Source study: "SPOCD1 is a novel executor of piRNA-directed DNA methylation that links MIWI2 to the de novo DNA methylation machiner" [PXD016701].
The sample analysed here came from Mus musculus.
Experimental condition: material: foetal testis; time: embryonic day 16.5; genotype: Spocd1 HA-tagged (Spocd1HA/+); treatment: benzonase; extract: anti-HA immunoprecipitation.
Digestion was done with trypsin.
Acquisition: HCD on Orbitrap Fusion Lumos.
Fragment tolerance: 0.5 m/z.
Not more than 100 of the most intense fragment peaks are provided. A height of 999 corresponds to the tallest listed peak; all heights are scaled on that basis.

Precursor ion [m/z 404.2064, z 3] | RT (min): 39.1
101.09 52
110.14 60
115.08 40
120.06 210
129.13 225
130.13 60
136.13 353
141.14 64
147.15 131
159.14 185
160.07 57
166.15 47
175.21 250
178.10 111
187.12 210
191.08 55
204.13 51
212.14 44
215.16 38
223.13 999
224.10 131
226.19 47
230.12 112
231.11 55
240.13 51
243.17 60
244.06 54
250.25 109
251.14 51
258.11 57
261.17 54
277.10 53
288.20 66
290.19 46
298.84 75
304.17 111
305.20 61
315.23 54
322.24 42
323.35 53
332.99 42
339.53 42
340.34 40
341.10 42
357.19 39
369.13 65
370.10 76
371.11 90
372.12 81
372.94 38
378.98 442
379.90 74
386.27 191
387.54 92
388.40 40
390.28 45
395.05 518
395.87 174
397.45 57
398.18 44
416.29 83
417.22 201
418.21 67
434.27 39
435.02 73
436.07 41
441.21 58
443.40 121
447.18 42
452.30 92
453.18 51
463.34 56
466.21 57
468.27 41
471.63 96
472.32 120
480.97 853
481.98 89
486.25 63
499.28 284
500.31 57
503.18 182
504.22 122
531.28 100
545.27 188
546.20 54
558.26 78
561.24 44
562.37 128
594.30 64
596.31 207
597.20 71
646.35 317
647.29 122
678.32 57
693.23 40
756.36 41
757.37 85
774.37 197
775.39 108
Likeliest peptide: SYGEQTKIER
Match confidence: very high, 99%
Calculated monoisotopic mass: 1209.5990 Da | Backbone bonds with an ion: 9 of 9 | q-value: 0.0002 | Source protein: Insulin-like growth factor-binding protein 5 (Igfbp5, Q07079) | Location: 104-113 | Measured neutral mass: 1209.597 Da
Fragment ions: 175.21 = y1; 304.17 = y2; 417.22 = y3; 545.27 = y4; 646.35 = y5; 774.37 = y6; 452.30 = y7++; 480.97 = y8++; 562.37 = y9++; 757.37 = y6-NH3; 443.40 = y7-H2O++; 223.13 = a2; 136.13 = imm(Y); 418.21 = y3 isotope; 546.20 = y4 isotope; 647.29 = y5 isotope; 775.39 = y6 isotope